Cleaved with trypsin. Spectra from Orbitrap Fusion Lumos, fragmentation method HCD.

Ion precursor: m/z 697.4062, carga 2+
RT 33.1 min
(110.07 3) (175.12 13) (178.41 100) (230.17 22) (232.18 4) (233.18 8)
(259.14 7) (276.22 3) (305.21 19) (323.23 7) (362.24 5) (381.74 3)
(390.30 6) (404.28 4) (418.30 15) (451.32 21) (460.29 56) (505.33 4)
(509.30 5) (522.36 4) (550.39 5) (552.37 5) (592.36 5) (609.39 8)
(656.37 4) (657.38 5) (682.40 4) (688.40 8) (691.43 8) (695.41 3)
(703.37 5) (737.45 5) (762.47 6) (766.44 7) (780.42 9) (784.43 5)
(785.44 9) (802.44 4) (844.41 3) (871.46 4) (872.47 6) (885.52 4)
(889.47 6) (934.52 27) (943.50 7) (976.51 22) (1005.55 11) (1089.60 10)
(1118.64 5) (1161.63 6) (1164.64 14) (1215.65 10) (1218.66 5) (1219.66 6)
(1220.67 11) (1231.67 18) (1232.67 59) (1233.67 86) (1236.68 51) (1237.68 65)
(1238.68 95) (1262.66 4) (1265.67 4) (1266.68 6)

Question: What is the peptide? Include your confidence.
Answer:
1. [TMTpro]-LSSVAGDALTR (90%)

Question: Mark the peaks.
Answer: 175.12 [y(1)], 259.14 [y(2)-NH3], 305.21 [whole tag], 390.30 [a(1)], 418.30 [b(1)], 460.29 [y(4)], 505.33 [b(2)], 592.36 [b(3)], 688.40 [precursor-H2O^2+], 691.43 [b(4)], 703.37 [y(7)], 762.47 [b(5)], 784.43 [y(8)-H2O], 802.44 [y(8)], 871.46 [y(9)-H2O], 889.47 [y(9)], 934.52 [b(7)], 976.51 [y(10)], 1005.55 [b(8)], 1118.64 [b(9)]

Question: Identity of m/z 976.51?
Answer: The ion at m/z 976.51 is y(10), corresponding to the last 10 residues (SSVAGDALTR), charge 1+.

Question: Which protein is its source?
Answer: Stalled ribosome sensor GCN1 (GCN1, Q92616), residues 2097 to 2107.